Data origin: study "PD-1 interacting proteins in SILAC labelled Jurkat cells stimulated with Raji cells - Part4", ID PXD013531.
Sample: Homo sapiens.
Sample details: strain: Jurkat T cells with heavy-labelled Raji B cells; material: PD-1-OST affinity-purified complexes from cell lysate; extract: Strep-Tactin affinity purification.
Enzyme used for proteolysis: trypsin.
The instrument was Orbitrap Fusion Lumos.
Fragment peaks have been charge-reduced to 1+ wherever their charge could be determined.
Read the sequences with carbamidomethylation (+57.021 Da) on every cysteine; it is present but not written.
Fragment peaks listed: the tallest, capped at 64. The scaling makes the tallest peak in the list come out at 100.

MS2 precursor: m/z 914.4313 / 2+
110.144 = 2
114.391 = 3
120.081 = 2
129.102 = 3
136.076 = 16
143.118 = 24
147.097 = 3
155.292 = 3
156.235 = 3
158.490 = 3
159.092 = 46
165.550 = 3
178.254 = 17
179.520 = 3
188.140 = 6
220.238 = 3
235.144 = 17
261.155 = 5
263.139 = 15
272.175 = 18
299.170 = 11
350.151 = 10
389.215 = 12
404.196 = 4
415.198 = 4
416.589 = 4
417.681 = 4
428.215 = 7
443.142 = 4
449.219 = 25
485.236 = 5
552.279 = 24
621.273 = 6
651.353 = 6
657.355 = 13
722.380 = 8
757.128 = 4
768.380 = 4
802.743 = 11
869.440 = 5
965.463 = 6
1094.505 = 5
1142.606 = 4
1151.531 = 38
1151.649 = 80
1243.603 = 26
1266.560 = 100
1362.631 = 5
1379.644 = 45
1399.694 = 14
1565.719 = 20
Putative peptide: VYWIDGENEAVYGANK, 99%
Modifications: none
Theoretical neutral mass: 1826.8475 Da
Precursor error: +0.3 ppm
Matched intensity: 58%
From protein: Very low-density lipoprotein receptor (VLDLR, P98155)
Location: 657-672
Protein's organism: Homo sapiens
Stretches of unproven order: V1-Y2, N8-E9, G13-A14, N15-K16
Fragment ions: 129.10: y1-H2O | 136.08: imm(Y) | 159.09: imm(W) | 235.14: a2 | 261.16: y2 | 263.14: b2 | 350.15: YW internal | 389.22: y4 | 415.20: WID internal | 449.22: b3 | 552.28: y5 | 651.35: y6 | 722.38: y7 | 965.46: y9 | 1094.51: y10 | 1151.53: y11 | 1266.56: y12 | 1362.63: y13-NH3 | 1379.64: y13 | 1565.72: y14